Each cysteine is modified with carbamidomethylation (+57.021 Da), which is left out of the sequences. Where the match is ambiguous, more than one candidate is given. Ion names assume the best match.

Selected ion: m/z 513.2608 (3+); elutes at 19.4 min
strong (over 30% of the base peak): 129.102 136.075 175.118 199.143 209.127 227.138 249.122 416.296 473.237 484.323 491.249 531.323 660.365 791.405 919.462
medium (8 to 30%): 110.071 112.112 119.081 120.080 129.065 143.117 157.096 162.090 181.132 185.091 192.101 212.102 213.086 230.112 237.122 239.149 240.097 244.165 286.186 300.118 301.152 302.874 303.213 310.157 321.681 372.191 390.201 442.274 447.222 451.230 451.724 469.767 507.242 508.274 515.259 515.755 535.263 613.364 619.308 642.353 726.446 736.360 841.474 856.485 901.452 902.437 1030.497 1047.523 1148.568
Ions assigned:
175.118 y1+
303.213 y2+
416.296 y3+
531.323 y4+
660.365 y5+
791.405 y6+
919.462 y7+
1047.523 y8+
1148.568 y9+
227.138 b2+
390.201 b3+
491.249 b4+
619.308 b5+
286.186 y2-NH3+
642.353 y5-H2O+
321.681 y5-H2O++
901.452 y7-H2O+
902.437 y7-NH3+
451.230 y7-H2O++
451.724 y7-NH3++
1030.497 y8-NH3+
515.259 y8-H2O++
515.755 y8-NH3++
209.127 b2-H2O+
372.191 b3-H2O+
473.237 b4-H2O+
112.112 a1+
199.143 a2+
212.102 TQ-H2O internal
230.112 TQ internal
136.075 imm(Y)
Best hit: [+26.0157]-LSYTQQMEDLKR (strong, 90%)
Backbone bonds with an ion: 10 of 11

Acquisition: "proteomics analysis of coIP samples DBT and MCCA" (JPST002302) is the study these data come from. The sample comes from Mus musculus. Sample conditions: treatment: anti-DBT antibody pull-down. Digestion: trypsin. Acquisition: HCD on Q Exactive.